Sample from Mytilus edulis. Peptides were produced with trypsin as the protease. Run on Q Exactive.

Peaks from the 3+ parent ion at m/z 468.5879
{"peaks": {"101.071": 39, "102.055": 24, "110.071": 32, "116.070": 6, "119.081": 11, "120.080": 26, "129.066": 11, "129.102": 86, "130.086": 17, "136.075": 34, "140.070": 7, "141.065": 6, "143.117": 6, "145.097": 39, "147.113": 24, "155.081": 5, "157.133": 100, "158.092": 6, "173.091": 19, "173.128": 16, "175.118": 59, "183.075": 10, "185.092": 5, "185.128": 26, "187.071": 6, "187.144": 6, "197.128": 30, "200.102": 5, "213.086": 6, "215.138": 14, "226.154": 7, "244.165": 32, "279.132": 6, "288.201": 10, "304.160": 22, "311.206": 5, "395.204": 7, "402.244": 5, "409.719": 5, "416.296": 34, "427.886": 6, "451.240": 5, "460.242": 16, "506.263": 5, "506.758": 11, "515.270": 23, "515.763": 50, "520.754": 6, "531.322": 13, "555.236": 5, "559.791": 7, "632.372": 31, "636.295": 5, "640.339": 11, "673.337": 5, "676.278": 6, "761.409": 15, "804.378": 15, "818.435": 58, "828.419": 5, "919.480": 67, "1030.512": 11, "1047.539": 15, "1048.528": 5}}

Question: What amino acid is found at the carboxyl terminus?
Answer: R = arginine.

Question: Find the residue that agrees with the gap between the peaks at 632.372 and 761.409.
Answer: The residue matching the gap of 129.037 is glutamate (E), residue mass 129.043.

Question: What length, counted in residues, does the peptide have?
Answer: 13 amino acid residues.

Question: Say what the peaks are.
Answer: 101.071 (immonium Q); 102.055 (immonium E); 145.097 (internal TA-CO); 155.081 (internal TA-H2O); 157.133 (a2); 158.092 (y1-NH3); 173.091 (internal TA); 175.118 (y1); 185.128 (b2); 187.071 (internal GE); 187.144 (internal LT-CO); 197.128 (internal LT-H2O); 200.102 (internal AQ); 215.138 (internal LT); 288.201 (y2); 409.719 (y7(2+)); 416.296 (y3); 451.240 (y8-H2O(2+)); 460.242 (y8(2+)); 515.270 (y9-H2O(2+)); 515.763 (y9-NH3(2+)); 531.322 (y4); 559.791 (y10(2+)); 632.372 (y5); 761.409 (y6); 818.435 (y7); 919.480 (y8); 1030.512 (y9-NH3); 1047.539 (y9)

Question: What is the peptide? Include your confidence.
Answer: ALTAQTGETDKIR (0.99)

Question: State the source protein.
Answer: EIPR1 (MEDL_40628, A0A8S3TA19), residues 17 to 29.